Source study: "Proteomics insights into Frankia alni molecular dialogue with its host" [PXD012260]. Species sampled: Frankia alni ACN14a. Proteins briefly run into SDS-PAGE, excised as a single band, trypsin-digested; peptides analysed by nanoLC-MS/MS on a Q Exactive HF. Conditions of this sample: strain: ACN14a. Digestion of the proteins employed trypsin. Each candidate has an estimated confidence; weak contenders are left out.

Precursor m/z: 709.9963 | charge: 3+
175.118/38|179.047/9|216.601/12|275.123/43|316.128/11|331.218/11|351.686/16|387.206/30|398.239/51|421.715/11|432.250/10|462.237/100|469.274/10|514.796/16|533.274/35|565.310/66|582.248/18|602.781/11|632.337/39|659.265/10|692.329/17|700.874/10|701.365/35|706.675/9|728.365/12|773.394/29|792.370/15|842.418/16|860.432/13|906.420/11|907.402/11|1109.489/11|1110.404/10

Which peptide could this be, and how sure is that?
1. HHILSNASC(+57.02)TTNC(+57.02)VAPM(+15.99)AK 99%

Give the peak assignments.
275.123 (b2+), 351.686 (b6++), 387.206 (b7++), 398.239 (y4-CH4SO+), 421.715 (b8-H2O++), 462.237 (y4+), 469.274 (y5-CH4SO+), 533.274 (y5+), 602.781 (b11-H2O++), 632.337 (y6+), 773.394 (b7+), 792.370 (y7+), 842.418 (b8-H2O+), 860.432 (b8+), 906.420 (y8+)

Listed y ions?
y4, y5, y6, y7 and y8.

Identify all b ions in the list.
b2, b6, b7 and b8.

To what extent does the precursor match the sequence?
Theory gives m/z 709.9959; the error is then +0.5 ppm.